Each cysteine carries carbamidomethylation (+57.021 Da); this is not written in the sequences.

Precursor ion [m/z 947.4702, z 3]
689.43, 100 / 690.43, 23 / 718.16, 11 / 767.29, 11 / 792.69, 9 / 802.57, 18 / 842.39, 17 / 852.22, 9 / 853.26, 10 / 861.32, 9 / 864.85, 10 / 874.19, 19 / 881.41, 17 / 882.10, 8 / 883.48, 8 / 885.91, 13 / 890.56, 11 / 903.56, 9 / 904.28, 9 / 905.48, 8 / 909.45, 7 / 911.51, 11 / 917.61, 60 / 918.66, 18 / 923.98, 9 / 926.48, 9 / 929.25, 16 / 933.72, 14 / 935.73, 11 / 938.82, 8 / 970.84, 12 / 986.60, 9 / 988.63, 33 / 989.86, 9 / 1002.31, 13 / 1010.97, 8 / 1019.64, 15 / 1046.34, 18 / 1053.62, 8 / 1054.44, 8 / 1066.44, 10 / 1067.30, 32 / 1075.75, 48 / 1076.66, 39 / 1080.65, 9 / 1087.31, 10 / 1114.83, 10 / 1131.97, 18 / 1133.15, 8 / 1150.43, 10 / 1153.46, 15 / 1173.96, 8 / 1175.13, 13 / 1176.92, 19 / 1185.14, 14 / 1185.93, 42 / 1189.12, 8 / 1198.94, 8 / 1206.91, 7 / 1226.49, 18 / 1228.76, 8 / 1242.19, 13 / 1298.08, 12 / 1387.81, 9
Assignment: FNEEAAKLGDVN(deam)VYTISADLPFAQAR [outside chance, 35%]; alternatively FN(deam)EEAAKLGDVNVYTISADLPFAQAR [outside chance, 35%]; alternatively FNEEAAKLGDVNVYTISADLPFAQAR at M+1 [outside chance, 5%]; alternatively other [outside chance, 25%]
Labelled peaks (first sequence): {"689.43": "y6", "690.43": "y6 13C", "802.57": "y7", "903.56": "b8", "917.61": "y8", "918.66": "y8 13C", "988.63": "y9", "1075.75": "y10", "1198.94": "b22^2"}

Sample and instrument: Species of origin: Bacillus subtilis subsp. subtilis str. 168. Experimental condition: strain: 168 trp+; material: cells (intracellular proteins); extract: Arg-C digest; method: LTQ Orbitrap Elite, CID. How were the ions fragmented? By CID. Fragment masses are of low resolution, good to about 0.5 m/z.